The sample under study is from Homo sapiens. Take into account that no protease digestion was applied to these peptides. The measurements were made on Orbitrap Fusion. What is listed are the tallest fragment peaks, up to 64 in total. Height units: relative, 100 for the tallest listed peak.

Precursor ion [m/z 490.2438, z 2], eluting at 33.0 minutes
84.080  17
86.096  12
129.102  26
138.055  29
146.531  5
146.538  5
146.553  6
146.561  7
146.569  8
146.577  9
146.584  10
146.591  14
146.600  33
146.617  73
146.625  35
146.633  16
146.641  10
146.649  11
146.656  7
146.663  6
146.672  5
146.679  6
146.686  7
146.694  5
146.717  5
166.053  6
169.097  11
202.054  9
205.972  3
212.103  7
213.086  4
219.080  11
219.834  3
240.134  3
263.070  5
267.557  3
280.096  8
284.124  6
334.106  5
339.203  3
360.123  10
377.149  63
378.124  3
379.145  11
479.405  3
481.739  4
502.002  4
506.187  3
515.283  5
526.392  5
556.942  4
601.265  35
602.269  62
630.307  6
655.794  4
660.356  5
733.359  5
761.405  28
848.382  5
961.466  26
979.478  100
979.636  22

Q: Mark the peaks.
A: 660.356 y6; 761.405 y7 +T; 219.080 b2 +AM[Oxidation]; 377.149 b4 +TG; 506.187 b5 +E; 733.359 b7 +KV; 848.382 b8 +D; 979.478 precursor; 84.080 imm. K-NH3; 86.096 imm. L/I

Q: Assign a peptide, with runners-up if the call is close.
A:
1) AM[Oxidation]TGEKVDL: secure

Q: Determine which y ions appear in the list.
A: y6 and y7.

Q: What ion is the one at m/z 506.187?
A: For m/z 506.187, the assignment is b5: the first 5 residues (AMTGE), charge 1+.

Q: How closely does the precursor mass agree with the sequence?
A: Theory gives m/z 490.2419; the error is then +3.9 ppm.